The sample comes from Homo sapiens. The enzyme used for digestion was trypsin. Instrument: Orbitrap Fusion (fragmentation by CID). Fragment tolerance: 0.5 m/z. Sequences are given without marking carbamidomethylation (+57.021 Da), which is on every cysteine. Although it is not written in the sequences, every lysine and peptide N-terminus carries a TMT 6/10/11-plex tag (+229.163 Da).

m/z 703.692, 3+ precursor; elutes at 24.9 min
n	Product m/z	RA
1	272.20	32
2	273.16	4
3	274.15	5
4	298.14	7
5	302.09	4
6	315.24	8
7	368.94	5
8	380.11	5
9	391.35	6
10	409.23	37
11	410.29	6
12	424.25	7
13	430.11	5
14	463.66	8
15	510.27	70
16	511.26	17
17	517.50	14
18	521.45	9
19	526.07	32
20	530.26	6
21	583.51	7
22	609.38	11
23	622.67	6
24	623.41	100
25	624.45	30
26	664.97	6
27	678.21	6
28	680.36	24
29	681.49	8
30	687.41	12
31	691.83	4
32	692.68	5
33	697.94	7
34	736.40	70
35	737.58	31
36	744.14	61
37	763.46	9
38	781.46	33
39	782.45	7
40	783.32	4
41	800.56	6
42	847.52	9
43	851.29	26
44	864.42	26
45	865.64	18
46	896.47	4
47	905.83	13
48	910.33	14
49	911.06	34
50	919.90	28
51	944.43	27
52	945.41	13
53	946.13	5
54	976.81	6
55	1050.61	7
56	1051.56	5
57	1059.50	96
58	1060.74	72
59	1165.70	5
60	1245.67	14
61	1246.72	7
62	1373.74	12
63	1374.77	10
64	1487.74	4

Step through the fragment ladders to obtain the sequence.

The precursor sits at m/z 703.692 with charge 3+, so the neutral mass is 2108.054 Da.

Starting from water plus a proton (19.018), the y series reads from the C-terminus:
y2 272.20: +253.18 = a gap, perhaps P + R
y3 409.23: +137.03 = H
y4 510.27: +101.04 = T
y5 623.41: +113.14 = L/I
y6 736.40: +112.99 = L/I
y7 864.42: +128.02 = Q
y8 1050.61: +186.19 = W
y9 1165.70: +115.09 = D
Last y ion to MH+: 943.36 = possibly K(+229.16) + K(+229.16), after taking off the terminal +229.16

In the b series, reading runs from the N-terminus and begins at a proton (1.007):
b ion 680.36: +679.35 = residues left unassigned
b ion 781.46: +101.10 = T
b ion 944.43: +162.97 = Y
b ion 1059.50: +115.07 = D
b ion 1245.67: +186.17 = W
b ion 1373.74: +128.07 = Q

The steps fix [679.35 Da]TYDWQLLTH[253.18 Da], where a mass stands for residues that they leave open. L is written for L/I.

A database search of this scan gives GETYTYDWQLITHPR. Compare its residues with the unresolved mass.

679.35 Da is [TMT6plex]-GETY, whose residues add up to 679.338.
253.18 Da is PR, whose residues add up to 253.154.
The peptide's calculated mass is 2108.053 Da.

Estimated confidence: very high
Interpreted peaks:
ion	m/z
y2	272.20
y6(2+)	368.94
y3	409.23
y3 M+1	410.29
y4	510.27
y4 M+1	511.26
b7-H2O(2+)	521.45
y8(2+)	526.07
b7(2+)	530.26
y9(2+)	583.51
y5	623.41
y5 M+1	624.45
y10(2+)	664.97
b4	680.36
b4 M+1	681.49
b9(2+)	687.41
precursor-H2O(3+)	697.94
y6	736.40
y6 M+1	737.58
b10(2+)	744.14
b5-H2O	763.46
b5	781.46
b5 M+1	782.45
b11(2+)	800.56
y13(2+) or y7-NH3	847.52
b12(2+)	851.29
y7	864.42
b13(2+)	919.90
b6	944.43
b6 M+1	945.41
y8	1050.61
y8 M+1	1051.56
b7	1059.50
y9	1165.70
b8	1245.67
b8 M+1	1246.72
b9	1373.74
b9 M+1	1374.77